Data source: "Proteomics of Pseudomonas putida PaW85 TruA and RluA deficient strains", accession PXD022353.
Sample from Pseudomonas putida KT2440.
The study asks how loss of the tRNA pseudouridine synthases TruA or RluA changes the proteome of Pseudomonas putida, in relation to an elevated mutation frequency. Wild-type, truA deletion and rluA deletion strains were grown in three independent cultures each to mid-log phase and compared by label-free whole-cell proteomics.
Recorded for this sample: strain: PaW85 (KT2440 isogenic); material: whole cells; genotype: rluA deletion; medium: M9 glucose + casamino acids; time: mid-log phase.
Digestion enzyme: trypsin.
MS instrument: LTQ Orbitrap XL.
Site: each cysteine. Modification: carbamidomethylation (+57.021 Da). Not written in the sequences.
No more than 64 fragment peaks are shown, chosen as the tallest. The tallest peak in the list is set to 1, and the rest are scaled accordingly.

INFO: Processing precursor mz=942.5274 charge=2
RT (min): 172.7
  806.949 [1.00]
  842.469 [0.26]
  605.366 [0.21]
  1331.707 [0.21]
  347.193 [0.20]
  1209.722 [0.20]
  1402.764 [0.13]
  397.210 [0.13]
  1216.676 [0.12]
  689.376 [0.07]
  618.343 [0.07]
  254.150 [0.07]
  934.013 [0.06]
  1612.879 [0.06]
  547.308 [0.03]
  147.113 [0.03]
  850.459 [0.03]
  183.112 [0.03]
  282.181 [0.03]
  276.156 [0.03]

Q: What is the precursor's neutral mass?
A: 1883.040 Da, obtained as 2 × (m/z − 1.00728).

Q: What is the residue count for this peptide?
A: It has 19 residues.

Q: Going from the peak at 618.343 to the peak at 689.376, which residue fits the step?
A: The difference is 71.033, which corresponds to alanine (A), residue mass 71.037.

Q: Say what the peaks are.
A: y1 147.113 | b2-H2O 183.112 | b3-H2O 254.150 | y2 276.156 | internal APL 282.181 | y3 347.193 | internal PLAD 397.210 | y5 547.308 | y6 618.343 | y7 689.376 | y16++ 806.949 | y17++ 842.469 | p-NH3++ 934.013 | y12 1216.676 | y13 1331.707 | y14 1402.764 | y16 1612.879

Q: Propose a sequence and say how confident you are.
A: LSAPLADATNKLAASIAEK
Confidence: 0.99

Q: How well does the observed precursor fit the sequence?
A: A theoretical m/z of 942.5255 puts the error at +2.0 ppm.

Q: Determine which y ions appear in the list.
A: y1, y2, y3, y5, y6, y7, y12, y13, y14, y16 and y17.

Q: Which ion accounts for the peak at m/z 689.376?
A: The annotation at m/z 689.376 is y7, which stands for the last 7 residues (AASIAEK), charge 1+.

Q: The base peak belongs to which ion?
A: The peak at m/z 806.949 is assigned to y16++, which represents the last 16 residues (PLADATNKLAASIAEK), charge 2+.